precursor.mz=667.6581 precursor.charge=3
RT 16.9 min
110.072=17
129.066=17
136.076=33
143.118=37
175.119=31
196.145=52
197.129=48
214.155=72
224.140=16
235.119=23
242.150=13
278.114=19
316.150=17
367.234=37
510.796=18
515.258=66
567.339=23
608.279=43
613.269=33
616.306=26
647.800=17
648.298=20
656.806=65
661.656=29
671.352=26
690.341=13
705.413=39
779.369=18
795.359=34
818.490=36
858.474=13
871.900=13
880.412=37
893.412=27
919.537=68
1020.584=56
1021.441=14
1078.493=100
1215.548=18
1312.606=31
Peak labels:
mz,ion
175.119,y(1)
515.258,y(4)
616.306,y(5)
779.369,y(6)
893.412,y(7)
1078.493,y(9)
1215.548,y(10)
608.279,y(10)^2
1312.606,y(11)
656.806,y(11)^2
795.359,y(13)^2
880.412,y(15)^2
242.150,b(2)
647.800,y(11)-18^2
648.298,y(11)-17^2
871.900,y(15)-17^2
224.140,b(2)-18
671.352,b(6)-18
214.155,a(2)
661.656,precursor-18^3
235.119,int(PH)
278.114,int(YN)
110.072,H immonium
136.076,Y immonium
Top hit: QIGIYNPHGQNYTPQDR
Certainty: high, 99%
Calculated mass: 1999.9500 Da | Error: +1.2 ppm | Cleavages seen: 10 of 16 | Source protein: Pyruvate dehydrogenase E1 component (VC_2414, Q9KPF4) | Protein positions: 535-551 | Observed mass: 1999.952 Da | Order taken from the database: Q1-I2, G3-I4, Y5-N6, G9-Q10, P14-D16
Further peaks fit a co-eluting peptide: SDLTTIARPYAK (2+, m/z 668.37): b(3) 316.150, y(7) 818.490, b(8) 858.474, y(8) 919.537, y(9) 1020.584

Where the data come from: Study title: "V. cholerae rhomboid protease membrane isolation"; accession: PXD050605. Species of origin: Vibrio cholerae O1 biovar El Tor str. N16961. Sample conditions: strain: N16961; material: membrane fraction; fraction: gel band 10. Cleaved with trypsin. Acquisition instrument: Orbitrap Fusion Lumos.